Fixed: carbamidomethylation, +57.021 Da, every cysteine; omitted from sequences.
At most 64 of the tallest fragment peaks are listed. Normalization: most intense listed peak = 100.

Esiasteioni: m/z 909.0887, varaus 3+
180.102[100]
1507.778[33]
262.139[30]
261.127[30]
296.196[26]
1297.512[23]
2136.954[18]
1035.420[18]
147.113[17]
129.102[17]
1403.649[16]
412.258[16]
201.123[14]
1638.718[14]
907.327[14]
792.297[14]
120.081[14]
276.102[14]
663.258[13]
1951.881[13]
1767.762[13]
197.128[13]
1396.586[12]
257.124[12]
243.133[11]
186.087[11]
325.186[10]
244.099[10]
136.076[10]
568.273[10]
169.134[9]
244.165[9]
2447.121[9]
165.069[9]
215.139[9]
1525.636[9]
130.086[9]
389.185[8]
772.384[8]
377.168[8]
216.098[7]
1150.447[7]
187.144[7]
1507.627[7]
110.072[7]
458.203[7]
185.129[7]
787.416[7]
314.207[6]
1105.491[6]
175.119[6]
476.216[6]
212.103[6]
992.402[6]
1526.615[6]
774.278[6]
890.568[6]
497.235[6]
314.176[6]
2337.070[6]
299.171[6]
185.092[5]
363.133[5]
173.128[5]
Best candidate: IM[Oxidation]QSLGQALEIEVFDKDEGNDDDK
Estimated probability: 99%
PTMs: oxidation on M2
Monoisotopic mass: 2724.2436 Da
Mass error: +0.2 ppm
Bond coverage: 18 of 23
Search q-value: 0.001
Protein match: SFRICE_000544 (SFRICE_000544, A0A2H1WPA4)
Species: Spodoptera frugiperda
Fragment ions:
180.102[100] ?
1507.778[33] ?
262.139[30] y2
261.127[30] b2
296.196[26] ?
1297.512[23] y11
2136.954[18] y19
1035.420[18] y9
147.113[17] y1
129.102[17] y1-H2O
1403.649[16] ?
412.258[16] ?
201.123[14] SL internal
1638.718[14] y14
907.327[14] y8
792.297[14] y7
120.081[14] imm. F
276.102[14] M[Oxidation]Q internal
663.258[13] y6
1951.881[13] y17
1767.762[13] y15
197.128[13] b2-CH4SO
1396.586[12] y12
257.124[12] GQA internal
243.133[11] LE internal
186.087[11] GQ internal
325.186[10] b3-CH4SO
244.099[10] ?
136.076[10] ?
568.273[10] ?
169.134[9] ?
244.165[9] ?
2447.121[9] ?
165.069[9] ?
215.139[9] LE-CO internal
1525.636[9] y13
130.086[9] y1-NH3
389.185[8] b3
772.384[8] ?
377.168[8] y3
216.098[7] QS internal
1150.447[7] y10
187.144[7] ?
1507.627[7] y13-H2O
110.072[7] ?
458.203[7] b4-H2O
185.129[7] AL internal
787.416[7] ?
314.207[6] ?
1105.491[6] ?
175.119[6] ?
476.216[6] b4
212.103[6] ?
992.402[6] ?
1526.615[6] ?
774.278[6] ?
890.568[6] ?
497.235[6] ?
314.176[6] ?
2337.070[6] y21
299.171[6] LGQ internal
185.092[5] ?
363.133[5] M[Oxidation]QS internal
173.128[5] SL-CO internal

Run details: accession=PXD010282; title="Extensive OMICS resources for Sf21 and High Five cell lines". The study covers Spodoptera frugiperda and Trichoplusia ni. Conditions of this sample: strain: Sf21; material: cells; extract: tryptic peptides, high pH reversed-phase prefractionated; method: MaxQuant Andromeda peak list, HCD FTMS. Proteins were cut into peptides with trypsin. These are deconvoluted peaks, so an ion of higher charge, the precursor included, can appear at its 1+ m/z.